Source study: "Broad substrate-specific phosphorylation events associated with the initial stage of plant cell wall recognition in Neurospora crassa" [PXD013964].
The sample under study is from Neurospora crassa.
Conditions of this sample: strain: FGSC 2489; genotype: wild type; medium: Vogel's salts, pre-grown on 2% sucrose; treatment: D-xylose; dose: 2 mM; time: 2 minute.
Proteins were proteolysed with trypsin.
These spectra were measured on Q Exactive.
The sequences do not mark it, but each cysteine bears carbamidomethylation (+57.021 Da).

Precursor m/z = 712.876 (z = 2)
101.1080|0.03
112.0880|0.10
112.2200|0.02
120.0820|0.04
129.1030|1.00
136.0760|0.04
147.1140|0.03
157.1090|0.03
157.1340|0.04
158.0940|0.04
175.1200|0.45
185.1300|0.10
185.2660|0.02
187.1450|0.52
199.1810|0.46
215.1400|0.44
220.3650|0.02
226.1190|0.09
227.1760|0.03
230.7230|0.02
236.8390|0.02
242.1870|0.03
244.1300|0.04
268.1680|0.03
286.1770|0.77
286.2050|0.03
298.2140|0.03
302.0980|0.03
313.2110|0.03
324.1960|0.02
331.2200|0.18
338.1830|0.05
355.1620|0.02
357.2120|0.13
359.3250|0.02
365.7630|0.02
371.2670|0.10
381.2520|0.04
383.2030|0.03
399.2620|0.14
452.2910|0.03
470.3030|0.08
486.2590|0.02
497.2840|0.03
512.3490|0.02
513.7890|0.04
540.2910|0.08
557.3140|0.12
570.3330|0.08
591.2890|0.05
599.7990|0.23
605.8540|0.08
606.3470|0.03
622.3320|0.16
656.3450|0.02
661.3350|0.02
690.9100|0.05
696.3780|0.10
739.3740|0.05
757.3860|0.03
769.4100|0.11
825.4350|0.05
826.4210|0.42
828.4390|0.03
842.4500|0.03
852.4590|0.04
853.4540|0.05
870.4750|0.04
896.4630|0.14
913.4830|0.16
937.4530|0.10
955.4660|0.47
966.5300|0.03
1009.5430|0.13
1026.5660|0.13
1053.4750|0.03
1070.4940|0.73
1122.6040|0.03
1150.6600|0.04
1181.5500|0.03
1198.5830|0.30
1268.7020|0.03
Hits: {"IIKDEGFGNLYR": "high, 99%"}
Formula: C65H101N17O19
Calculated mass: 1423.7460 Da
Share of listed intensity explained: 43%
Bond coverage: 9 of 11
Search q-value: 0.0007
Protein: Mitochondrial carrier protein (NCU03561, Q1K4V9)
Protein positions: 165-176
Taxon: Neurospora crassa
Stretches of unproven order: G8-L10
Labelled peaks: 175.12 y1; 338.18 y2; 622.33 y5; 769.41 y6; 826.42 y7; 955.47 y8; 1070.49 y9; 1198.58 y10; 599.80 y10++; 656.35 y11++; 227.18 b2; 470.30 b4; 157.11 y1-H2O; 158.09 y1-NH3; 937.45 y8-H2O; 1053.48 y9-NH3; 1181.55 y10-NH3; 591.29 y10-NH3++; 452.29 b4-H2O; 842.45 b8-H2O; 199.18 a2; 302.10 int DEG; 357.21 int IKD; 486.26 int IKDE; 101.11 Imm-K; 112.09 Imm-R-NH3; 120.08 Imm-F; 136.08 Imm-Y